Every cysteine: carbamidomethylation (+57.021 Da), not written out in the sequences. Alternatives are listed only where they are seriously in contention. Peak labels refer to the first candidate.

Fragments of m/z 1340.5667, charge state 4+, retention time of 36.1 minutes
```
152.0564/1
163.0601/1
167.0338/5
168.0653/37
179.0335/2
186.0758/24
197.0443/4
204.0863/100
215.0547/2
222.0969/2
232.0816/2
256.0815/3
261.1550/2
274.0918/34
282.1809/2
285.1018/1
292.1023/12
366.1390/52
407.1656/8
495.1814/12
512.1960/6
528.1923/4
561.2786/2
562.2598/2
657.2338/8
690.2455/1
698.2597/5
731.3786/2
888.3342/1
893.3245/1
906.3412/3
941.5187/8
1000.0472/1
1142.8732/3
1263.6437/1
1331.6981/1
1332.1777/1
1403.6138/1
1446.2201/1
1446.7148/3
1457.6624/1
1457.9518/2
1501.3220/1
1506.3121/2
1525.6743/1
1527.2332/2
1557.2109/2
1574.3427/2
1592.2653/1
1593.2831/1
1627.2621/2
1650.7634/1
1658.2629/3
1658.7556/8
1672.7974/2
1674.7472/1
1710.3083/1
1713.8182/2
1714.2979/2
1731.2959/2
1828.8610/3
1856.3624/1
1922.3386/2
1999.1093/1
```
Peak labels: no ion series assigned
Rank 1: no reliable match

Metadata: For digestion, trypsin was used. MS/MS fragmentation: HCD.